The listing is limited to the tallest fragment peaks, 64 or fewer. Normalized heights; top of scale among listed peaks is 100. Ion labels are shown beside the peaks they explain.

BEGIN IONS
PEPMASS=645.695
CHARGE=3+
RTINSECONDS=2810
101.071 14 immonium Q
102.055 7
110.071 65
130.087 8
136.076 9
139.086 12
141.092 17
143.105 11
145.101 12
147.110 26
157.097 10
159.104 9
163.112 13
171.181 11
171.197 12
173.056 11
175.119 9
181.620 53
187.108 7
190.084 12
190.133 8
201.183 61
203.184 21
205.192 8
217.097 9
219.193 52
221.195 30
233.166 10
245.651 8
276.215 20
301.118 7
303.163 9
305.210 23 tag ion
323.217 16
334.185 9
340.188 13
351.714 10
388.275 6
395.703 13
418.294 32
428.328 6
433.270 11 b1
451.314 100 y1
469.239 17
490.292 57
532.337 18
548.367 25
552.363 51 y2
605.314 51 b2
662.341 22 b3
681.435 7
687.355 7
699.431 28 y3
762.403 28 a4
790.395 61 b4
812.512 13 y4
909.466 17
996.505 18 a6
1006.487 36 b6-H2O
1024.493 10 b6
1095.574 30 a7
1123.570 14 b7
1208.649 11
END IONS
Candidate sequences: {"[iTRAQ8plex]-QD[Carbamidomethyl]GQFSVLFTK[iTRAQ8plex]": "moderate, 70%"}
Observed mass: 1934.063 Da

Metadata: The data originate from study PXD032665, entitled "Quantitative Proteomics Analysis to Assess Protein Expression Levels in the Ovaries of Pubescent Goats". Sample species: Capra hircus. Proteolysis was carried out with trypsin. Instrument for these spectra: Q Exactive HF.